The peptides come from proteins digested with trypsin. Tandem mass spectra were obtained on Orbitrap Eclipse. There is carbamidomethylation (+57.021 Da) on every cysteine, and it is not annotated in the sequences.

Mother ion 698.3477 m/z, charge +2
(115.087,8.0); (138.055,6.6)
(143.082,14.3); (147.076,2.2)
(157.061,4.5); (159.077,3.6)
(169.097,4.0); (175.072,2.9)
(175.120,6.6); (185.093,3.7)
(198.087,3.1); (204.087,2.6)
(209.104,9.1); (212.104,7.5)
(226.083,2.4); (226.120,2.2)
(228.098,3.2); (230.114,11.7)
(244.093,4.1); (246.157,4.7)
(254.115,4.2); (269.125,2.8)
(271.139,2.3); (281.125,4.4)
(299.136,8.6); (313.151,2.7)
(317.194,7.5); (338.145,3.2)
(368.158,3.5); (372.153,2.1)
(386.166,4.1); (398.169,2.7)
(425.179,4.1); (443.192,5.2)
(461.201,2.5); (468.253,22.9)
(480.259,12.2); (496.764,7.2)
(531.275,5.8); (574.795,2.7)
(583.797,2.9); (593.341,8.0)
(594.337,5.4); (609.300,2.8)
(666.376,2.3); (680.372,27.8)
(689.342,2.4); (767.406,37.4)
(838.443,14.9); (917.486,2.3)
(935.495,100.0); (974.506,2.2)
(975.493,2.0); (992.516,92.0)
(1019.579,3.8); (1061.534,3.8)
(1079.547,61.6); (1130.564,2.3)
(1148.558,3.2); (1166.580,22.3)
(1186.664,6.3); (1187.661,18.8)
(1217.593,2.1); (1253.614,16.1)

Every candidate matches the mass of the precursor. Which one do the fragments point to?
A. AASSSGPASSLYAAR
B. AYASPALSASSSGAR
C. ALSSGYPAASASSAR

Result: A, AASSSGPASSLYAAR.

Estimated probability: 0.99
Peaks accounted for:
115.087  a(2)
143.082  b(2)
147.076  internal SS-CO
157.061  internal SS-H2O
159.077  internal AS
169.097  internal PA
175.072  internal SS
175.120  y(1)
212.104  b(3)-H2O
226.120  internal GPA
230.114  b(3)
246.157  y(2)
299.136  b(4)-H2O
313.151  internal SGPA
317.194  y(3)
386.166  b(5)-H2O
443.192  b(6)-H2O
461.201  b(6)
468.253  y(9) 2+
480.259  y(4)
496.764  y(10) 2+
531.275  y(11)-H2O 2+
574.795  y(12)-H2O 2+
583.797  y(12) 2+
593.341  y(5)
680.372  y(6)
689.342  prec-H2O 2+
767.406  y(7)
838.443  y(8)
917.486  y(9)-H2O
935.495  y(9)
974.506  y(10)-H2O
975.493  y(10)-NH3
992.516  y(10)
1061.534  y(11)-H2O
1079.547  y(11)
1148.558  y(12)-H2O
1166.580  y(12)
1253.614  y(13)